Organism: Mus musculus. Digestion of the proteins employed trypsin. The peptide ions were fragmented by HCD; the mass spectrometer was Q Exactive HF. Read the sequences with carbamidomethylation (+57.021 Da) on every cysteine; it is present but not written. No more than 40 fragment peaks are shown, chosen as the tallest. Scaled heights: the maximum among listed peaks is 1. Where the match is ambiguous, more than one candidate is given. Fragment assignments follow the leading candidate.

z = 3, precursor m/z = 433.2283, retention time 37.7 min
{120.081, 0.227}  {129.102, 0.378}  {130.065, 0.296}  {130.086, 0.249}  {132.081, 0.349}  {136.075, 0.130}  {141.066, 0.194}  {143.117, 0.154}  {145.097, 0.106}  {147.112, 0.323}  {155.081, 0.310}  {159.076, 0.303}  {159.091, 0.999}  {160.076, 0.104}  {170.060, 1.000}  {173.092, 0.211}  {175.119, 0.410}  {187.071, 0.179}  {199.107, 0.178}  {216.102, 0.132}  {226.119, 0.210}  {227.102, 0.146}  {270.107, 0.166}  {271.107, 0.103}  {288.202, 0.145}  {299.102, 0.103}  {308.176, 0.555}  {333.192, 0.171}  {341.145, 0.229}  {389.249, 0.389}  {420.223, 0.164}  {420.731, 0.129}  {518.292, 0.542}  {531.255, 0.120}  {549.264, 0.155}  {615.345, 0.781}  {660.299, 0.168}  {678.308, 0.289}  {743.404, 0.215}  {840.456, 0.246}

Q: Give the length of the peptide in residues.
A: The peptide has 13 residues.

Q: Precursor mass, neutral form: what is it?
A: By the relation M = (m/z − 1.00728) × 3, M is 1296.663 Da.

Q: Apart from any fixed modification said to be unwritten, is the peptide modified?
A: None to report.

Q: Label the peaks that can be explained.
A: 159.08 = a2, 175.12 = y1, 187.07 = b2, 226.12 = internal-PGA, 270.11 = b3-H2O, 288.20 = y2, 308.18 = y5(2+), 341.15 = b4-H2O, 389.25 = y3, 420.73 = y8(2+), 518.29 = y4, 615.35 = y5, 743.40 = y7, 840.46 = y8

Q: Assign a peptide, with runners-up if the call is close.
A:
  GETAVPGAPETLR 0.99

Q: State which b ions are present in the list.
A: b2.